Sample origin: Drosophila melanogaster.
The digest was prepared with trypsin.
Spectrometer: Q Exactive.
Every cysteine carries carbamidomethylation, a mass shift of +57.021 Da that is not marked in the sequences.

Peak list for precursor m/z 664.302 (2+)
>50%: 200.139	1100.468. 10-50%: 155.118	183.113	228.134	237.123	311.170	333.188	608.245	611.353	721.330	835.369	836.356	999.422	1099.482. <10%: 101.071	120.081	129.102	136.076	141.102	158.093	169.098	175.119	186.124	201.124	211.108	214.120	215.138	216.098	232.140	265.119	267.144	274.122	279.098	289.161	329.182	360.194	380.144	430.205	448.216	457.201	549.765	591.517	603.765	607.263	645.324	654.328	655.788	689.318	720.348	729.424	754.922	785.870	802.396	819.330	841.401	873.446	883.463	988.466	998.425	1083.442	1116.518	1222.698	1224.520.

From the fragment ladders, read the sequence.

The uncharged mass of the precursor at m/z 664.302 (2+) is 1326.589 Da.

y-ion series, C-terminus onward, starting at 19.018 (water plus a proton):
y1 175.119: +156.101 = R
y2 232.140: +57.021 = G
y3 333.188: +101.048 = T
y4 448.216: +115.028 = possibly D
y5 608.245: +160.029 = C(+57.02)
y6 721.330: +113.085 = L/I
y7 836.356: +115.026 = D
y8 999.422: +163.066 = Y
y9 1100.468: +101.046 = T
Intact peptide (MH+) less the final y ion: 227.13 = a gap consistent with A + R, or L/I + N, or Q + V

b series, reading in from the N-terminus, initial value a proton (1.007):
b2 228.134: +227.127 = a gap consistent with A + R, or L/I + N, or Q + V
b3 329.182: +101.048 = T

So far the sequence reads [227.127]TYDLC[115.028]TGR, with masses in place of the unread parts. Mass does not tell L from I, so L stands for either.

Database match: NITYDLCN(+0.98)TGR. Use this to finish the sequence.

Gap 227.127 -> NI (227.127)
Gap 115.028 -> N(+0.98) (115.027)
Calculated mass 1326.587 Da; observed 1326.589 Da.

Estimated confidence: 0.99
Fragment matches: 136.076 immonium Y; 158.093 y_1-NH3; 175.119 y_1; 200.139 a_2; 211.108 b_2-NH3; 215.138 int(IT); 228.134 b_2; 232.140 y_2; 237.123 int(TY-CO); 265.119 int(TY); 274.122 int(LC); 279.098 int(YD); 311.170 b_3-H2O; 329.182 b_3; 333.188 y_3; 380.144 int(TYD); 430.205 y_4-H2O; 448.216 y_4; 608.245 y_5; 655.788 precursor-NH3++; 721.330 y_6; 819.330 y_7-NH3; 836.356 y_7; 999.422 y_8; 1083.442 y_9-NH3; 1100.468 y_9